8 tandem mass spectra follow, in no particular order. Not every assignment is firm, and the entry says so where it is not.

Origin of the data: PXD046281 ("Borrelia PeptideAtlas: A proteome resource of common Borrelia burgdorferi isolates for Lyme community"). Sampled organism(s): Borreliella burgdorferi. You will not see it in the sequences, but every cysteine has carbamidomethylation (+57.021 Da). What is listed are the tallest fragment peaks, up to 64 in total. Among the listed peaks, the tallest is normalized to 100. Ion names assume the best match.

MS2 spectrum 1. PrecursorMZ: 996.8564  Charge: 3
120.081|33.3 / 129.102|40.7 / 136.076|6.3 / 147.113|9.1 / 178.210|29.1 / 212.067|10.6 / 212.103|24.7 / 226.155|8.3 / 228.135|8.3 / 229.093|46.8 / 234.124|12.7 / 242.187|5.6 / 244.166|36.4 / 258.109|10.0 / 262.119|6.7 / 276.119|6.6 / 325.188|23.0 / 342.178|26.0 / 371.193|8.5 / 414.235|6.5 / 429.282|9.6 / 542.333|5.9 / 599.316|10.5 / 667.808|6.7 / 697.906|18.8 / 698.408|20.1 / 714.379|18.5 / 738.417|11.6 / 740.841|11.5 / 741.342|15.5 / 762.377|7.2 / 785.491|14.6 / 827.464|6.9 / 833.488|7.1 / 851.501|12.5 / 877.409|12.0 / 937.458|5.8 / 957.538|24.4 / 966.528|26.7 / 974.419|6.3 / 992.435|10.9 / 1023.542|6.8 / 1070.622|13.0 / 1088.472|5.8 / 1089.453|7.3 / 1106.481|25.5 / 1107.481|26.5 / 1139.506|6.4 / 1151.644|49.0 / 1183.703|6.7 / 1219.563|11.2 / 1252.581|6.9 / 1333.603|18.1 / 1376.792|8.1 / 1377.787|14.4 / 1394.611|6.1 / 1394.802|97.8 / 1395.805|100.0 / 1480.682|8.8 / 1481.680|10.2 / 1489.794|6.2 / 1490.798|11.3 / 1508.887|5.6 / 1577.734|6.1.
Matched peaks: y1 +K 147.113, y2 +P 244.166, y4 +GK 429.282, y7 +KID 785.491, y9 +GD 957.538, y10 +L 1070.622, y11 +L 1183.703, y13 +PN 1394.802, y13^2 697.906, b7 992.435, b9 +GG 1106.481, b10 +I 1219.563, b11 +N 1333.603, b12 +F 1480.682, b12^2 740.841, y1-H2O 129.102, y2-H2O 226.155, y13-H2O 1376.792, y13-NH3 1377.787, b7-H2O 974.419, b9-H2O 1088.472, b9-NH3 1089.453, int. GGI 228.135, int. IPN 325.188, int. GGIN 342.178, int. LGDK 414.235, F immonium 120.081, Y immonium 136.076, y13^2 isotope 698.408, b12^2 isotope 741.342, b9 isotope 1107.481, y13 isotope 1395.805, b12 isotope 1481.680
Sequences that fit:
- (+42.01)-N(+0.98)IKEYDWGGINFIPNLLGDKIDGKPK selected as M+1	secure, 98%
Mods: acetylation on the N-terminus and deamidation on N1
Share of listed intensity explained: 63%
Residues whose order the peaks leave open: N1-W7, P14-N15, G18-D19, K20-D22, G23-K24

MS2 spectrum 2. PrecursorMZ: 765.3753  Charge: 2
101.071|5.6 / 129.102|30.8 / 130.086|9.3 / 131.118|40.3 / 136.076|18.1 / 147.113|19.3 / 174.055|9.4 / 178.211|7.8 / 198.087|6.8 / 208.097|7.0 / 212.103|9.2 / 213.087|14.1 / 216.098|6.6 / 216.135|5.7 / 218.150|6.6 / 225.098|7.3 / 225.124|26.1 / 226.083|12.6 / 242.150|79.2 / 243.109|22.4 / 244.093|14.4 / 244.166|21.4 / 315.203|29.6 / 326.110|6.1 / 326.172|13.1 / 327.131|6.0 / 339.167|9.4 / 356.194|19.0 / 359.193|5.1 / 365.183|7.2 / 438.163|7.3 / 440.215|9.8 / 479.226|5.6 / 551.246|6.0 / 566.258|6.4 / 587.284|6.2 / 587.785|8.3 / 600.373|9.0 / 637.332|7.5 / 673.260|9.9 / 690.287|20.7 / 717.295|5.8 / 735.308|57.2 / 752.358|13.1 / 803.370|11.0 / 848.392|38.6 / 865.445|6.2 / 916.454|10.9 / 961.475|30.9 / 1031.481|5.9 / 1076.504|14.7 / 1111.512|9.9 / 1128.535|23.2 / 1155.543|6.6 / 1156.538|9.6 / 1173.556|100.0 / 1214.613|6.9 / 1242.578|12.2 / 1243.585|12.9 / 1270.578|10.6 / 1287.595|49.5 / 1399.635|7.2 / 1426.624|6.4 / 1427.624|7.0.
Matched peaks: none
Sequences that fit: no confident match

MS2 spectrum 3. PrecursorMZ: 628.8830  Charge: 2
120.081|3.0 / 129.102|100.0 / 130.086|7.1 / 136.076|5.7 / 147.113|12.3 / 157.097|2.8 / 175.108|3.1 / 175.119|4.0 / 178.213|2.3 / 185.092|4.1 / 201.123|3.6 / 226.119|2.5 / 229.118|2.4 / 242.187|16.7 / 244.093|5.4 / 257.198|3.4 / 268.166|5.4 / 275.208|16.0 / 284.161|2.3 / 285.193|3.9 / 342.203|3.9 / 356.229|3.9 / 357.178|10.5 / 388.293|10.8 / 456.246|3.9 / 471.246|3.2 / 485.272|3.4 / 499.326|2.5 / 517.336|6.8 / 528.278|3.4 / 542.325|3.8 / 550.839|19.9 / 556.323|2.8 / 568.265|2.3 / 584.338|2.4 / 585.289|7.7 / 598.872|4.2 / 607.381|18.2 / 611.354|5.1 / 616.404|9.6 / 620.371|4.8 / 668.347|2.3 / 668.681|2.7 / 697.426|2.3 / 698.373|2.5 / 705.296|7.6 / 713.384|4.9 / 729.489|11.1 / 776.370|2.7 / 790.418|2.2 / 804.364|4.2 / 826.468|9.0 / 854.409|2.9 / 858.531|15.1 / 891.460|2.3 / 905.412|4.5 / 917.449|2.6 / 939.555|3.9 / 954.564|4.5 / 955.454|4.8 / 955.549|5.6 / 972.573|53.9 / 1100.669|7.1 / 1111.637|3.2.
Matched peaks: y1 +K 147.113, y2 +K 275.208, y3 +I 388.293, y4 +E 517.336, y5 +V 616.404, y6 +I 729.489, y7 +E 858.531, y8 +N 972.573, y9 +K 1100.669, y9^2 550.839, y1-H2O 129.102, y1-NH3 130.086, y2-H2O 257.198, y4-H2O 499.326, y8-H2O 954.564, y8-NH3 955.549, y9-NH3^2 542.325, int. EIV 342.203, int. NEI 357.178, int. NEIV 456.246, int. EIVE 471.246, int. KNEI 485.272
Sequences that fit:
- (+42.01)-LKNEIVEIKK selected as M+1	probable, 90%
Mods: acetylation on the N-terminus
Share of listed intensity explained: 63%
Residues whose order the peaks leave open: none

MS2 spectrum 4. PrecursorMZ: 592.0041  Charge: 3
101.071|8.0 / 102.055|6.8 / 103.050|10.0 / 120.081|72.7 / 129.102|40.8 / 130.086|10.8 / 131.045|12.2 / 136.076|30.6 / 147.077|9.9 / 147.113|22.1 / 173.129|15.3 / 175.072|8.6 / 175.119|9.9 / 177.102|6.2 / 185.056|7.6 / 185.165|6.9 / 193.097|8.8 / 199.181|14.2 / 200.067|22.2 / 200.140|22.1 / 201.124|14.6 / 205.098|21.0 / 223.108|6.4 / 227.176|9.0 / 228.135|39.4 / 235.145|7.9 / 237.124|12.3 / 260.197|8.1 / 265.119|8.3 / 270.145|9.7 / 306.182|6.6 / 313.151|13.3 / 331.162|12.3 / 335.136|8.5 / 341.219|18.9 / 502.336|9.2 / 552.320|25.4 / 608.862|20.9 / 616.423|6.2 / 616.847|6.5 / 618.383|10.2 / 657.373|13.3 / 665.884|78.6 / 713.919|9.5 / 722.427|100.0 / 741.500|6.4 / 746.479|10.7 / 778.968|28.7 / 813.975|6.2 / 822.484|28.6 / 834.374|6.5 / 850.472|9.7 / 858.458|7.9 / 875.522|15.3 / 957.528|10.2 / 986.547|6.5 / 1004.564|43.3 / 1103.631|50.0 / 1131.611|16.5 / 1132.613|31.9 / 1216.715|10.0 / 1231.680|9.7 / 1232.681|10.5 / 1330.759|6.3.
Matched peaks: y1 +K 147.113, y2 +L 260.197, y5 +KET 618.383, y6 +K 746.479, y7 +E 875.522, y8 +E 1004.564, y9 +V 1103.631, y9^2 552.320, y10 +I 1216.715, y10^2 608.862, y11 +N 1330.759, y11^2 665.884, y12^2 +L 722.427, y13^2 +L 778.968, y14^2 +S 822.484, y1-H2O 129.102, y1-NH3 130.086, y8-H2O 986.547, y11-NH3^2 657.373, y12-NH3^2 713.919, a1 102.055, int. SL-CO 173.129, int. LL-CO 199.181, int. LN-CO 200.140, int. SL 201.124, int. LL 227.176, int. LN 228.135, int. LLN 341.219
Sequences that fit:
- (+42.01)-SSLLNIVEEKKETLK selected as M+1	secure, 99%
Mods: acetylation on the N-terminus
Share of listed intensity explained: 60%
Residues whose order the peaks leave open: K11-T13

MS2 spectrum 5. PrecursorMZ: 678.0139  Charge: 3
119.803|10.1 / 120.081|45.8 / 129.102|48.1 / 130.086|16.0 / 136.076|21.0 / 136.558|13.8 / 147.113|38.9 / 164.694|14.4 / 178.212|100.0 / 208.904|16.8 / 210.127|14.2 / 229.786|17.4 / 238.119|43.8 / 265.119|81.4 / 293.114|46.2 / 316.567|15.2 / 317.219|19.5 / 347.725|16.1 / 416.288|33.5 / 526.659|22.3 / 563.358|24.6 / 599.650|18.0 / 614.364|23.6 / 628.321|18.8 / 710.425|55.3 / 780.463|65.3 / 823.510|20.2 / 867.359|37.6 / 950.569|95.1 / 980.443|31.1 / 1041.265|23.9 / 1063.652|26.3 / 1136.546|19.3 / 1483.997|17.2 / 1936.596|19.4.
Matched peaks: y1 +K 147.113, y3 +GI 317.219, y4 +V 416.288, y5 +F 563.358, y6 +F 710.425, y7 +I 823.510, b7 867.359, b8 +L 980.443, y1-H2O 129.102, y1-NH3 130.086, F immonium 120.081
Sequences that fit:
- M(+15.99)KVDFDDLNNIFFVGIK selected as M+1	probable, 90%
Mods: oxidation on M1
Share of listed intensity explained: 33%
Residues whose order the peaks leave open: M1-D7, G15-I16

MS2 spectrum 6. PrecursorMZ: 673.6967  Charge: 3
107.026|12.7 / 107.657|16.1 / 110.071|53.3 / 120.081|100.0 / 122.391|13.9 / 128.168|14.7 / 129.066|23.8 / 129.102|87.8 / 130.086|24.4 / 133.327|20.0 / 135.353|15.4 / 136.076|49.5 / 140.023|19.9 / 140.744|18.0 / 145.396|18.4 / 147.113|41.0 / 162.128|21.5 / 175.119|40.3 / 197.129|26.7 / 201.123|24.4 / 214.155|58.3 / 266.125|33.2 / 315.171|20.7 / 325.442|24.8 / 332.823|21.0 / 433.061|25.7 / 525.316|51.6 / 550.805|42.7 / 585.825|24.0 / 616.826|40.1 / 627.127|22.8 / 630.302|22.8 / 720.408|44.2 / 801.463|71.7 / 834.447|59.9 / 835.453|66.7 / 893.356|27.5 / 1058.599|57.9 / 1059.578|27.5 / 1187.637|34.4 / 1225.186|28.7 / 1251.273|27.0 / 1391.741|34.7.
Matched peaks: none
Sequences that fit: not identified

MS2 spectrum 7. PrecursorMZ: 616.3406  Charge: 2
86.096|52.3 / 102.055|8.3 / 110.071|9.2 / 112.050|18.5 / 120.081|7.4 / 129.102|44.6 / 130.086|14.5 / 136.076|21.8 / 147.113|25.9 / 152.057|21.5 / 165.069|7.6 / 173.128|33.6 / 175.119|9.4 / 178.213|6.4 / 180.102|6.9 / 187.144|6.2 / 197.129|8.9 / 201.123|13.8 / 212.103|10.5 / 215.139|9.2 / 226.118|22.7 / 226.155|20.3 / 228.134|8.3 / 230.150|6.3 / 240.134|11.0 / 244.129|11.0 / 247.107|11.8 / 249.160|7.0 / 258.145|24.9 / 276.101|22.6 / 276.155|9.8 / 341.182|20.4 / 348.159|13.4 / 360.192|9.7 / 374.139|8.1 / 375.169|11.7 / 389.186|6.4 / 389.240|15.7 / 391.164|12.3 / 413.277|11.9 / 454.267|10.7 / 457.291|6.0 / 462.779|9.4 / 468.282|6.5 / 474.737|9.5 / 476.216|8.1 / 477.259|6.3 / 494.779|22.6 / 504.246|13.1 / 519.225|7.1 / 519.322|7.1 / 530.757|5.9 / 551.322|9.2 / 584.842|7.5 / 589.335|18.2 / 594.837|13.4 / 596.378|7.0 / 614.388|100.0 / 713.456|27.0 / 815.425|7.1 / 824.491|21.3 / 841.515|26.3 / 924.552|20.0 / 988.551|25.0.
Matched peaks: y1 +K 147.113, y2 +E 276.155, y3 +L 389.240, y5 +PK 614.388, y6 +V 713.456, y7 +Q 841.515, y8 +M(+15.99) 988.551, y8^2 494.779, y9^2 +I 551.322, y1-H2O 129.102, y1-NH3 130.086, y2-H2O 258.145, y5-H2O 596.378, y7-NH3 824.491, y8-CH4SO 924.552, y8-CH4SO^2 462.779, y9-CH4SO^2 519.322, a1 102.055, a2 215.139, int. VP 197.129, int. PK 226.155, int. QV 228.134, int. M(+15.99)Q 276.101, int. M(+15.99)QV 375.169, int. IM(+15.99)Q 389.186, int. PKLE 468.282, L/I immonium 86.096
Sequences that fit:
- (+42.01)-SIM(+15.99)QVPKLEK selected as M+1	probable, 90%
Mods: acetylation on the N-terminus and oxidation on M3
Share of listed intensity explained: 57%
Residues whose order the peaks leave open: P6-K7

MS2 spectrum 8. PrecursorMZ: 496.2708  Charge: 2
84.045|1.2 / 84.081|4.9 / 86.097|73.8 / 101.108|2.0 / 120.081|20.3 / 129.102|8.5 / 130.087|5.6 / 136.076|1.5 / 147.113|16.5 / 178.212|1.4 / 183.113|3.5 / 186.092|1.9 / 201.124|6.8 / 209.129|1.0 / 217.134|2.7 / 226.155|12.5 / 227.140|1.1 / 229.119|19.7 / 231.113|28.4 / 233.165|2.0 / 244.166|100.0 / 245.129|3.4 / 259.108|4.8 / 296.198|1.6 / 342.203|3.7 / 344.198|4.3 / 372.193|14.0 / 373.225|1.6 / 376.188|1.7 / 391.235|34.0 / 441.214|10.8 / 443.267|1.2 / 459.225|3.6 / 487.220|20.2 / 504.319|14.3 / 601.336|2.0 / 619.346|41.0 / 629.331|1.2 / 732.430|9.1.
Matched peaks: y1 +K 147.113, y2 +P 244.166, y3 +F 391.235, y4 +L 504.319, y5 +D 619.346, y6 +L 732.430, b2 +(-18.01)-EF 259.108, b3 +L 372.193, b4 +D 487.220, y1-H2O 129.102, y1-NH3 130.087, y2-H2O 226.155, y2-NH3 227.140, y3-H2O 373.225, y5-H2O 601.336, a1 84.045, a2 231.113, a3 344.198, a4 459.225, int. LD-CO 201.124, int. FP-CO 217.134, int. LD 229.119, int. FP 245.129, int. LDL 342.203, int. FLD 376.188, K-NH3 immonium 84.081, L/I immonium 86.097, K immonium 101.108, F immonium 120.081
Sequences that fit:
- (-18.01)-EFLDLFPK selected as M+1	secure, 99%
Mods: cyclisation to pyroglutamate on the N-terminus
Share of listed intensity explained: 95%
Residues whose order the peaks leave open: E1-F2